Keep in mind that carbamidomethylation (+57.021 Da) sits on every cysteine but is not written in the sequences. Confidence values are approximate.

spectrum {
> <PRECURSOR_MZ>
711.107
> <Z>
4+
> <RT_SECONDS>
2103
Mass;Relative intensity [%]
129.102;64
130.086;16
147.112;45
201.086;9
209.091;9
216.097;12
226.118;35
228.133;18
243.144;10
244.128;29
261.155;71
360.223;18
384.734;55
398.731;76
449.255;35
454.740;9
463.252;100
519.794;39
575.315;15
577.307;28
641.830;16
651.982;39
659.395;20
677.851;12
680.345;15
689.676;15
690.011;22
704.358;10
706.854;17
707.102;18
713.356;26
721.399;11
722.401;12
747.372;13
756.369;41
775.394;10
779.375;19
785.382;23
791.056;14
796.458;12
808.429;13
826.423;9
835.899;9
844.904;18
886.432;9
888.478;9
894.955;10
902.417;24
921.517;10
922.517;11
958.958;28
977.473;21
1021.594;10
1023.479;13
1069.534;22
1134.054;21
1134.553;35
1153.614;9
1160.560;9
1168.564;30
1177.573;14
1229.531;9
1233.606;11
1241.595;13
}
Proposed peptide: FRKVQHELDEAEERADIAESQVNK, confident, 99%
Mods: none | Molecular formula: C120H193N37O43 | Theoretical neutral mass: 2840.4053 Da | Intensity explained: 78% | Bond coverage: 15 of 23
Peaks accounted for: 147.112 y1, 261.155 y2, 360.223 y3, 575.315 y5, 704.358 y6, 775.394 y7, 888.478 y8, 680.345 y12^2+, 844.904 y15^2+, 902.417 y16^2+, 958.958 y17^2+, 1023.479 y18^2+, 659.395 b5, 796.458 b6, 398.731 b6^2+, 463.252 b7^2+, 519.794 b8^2+, 1153.614 b9, 577.307 b9^2+, 641.830 b10^2+, 977.473 b16^2+, 651.982 b16^3+, 689.676 b17^3+, 1069.534 b18^2+, 713.356 b18^3+, 1134.054 b19^2+, 756.369 b19^3+, 1177.573 b20^2+, 785.382 b20^3+, 1241.595 b21^2+, 129.102 y1-18, 130.086 y1-17, 243.144 y2-18, 244.128 y2-17, 835.899 y15-18^2+, 454.740 b7-17^2+, 1168.564 b20-18^2+, 706.854 p-17^4+, 201.086 EA internal, 216.097 SQ internal, 228.133 VQ internal, 690.011 b17^3+ isotope, 707.102 p-17^4+ isotope, 1134.553 b19^2+ isotope

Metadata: Species: Homo sapiens. Recorded for this sample: clinical group: histologically normal; time: fetal; material: heart; extract: basic reversed-phase peptide fractionation; method: basic reversed-phase fractionation, LTQ Orbitrap Elite; fraction: 05. The proteins underwent trypsin digestion. Dissociation method: HCD.